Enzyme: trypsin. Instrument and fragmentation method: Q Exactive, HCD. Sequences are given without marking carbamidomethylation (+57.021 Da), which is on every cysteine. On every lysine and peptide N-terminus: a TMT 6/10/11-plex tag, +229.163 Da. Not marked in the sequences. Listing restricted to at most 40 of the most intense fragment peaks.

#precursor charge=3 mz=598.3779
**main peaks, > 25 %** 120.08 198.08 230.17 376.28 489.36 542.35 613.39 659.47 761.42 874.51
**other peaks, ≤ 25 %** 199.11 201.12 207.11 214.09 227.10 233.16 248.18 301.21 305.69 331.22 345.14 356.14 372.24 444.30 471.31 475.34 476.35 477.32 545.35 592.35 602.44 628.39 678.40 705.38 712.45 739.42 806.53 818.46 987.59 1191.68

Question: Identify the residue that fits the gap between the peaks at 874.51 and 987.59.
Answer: The two peaks differ by 113.08; this matches leucine or isoleucine (L/I), residue mass 113.08.

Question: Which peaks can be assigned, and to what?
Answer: 376.28: y1, 489.36: y2, 602.44: y3, 659.47: y4, 806.53: y5, 331.22: b1, 444.30: b2, 545.35: b3, 761.42: b5, 874.51: b6, 987.59: b7, 1191.68: b9, 628.39: b4-H2O, 120.08: imm. F, 230.17: tag ion

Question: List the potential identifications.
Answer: TLTTDILFGLLK, confident, 99%

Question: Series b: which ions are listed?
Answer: b1, b2, b3, b5, b6, b7 and b9.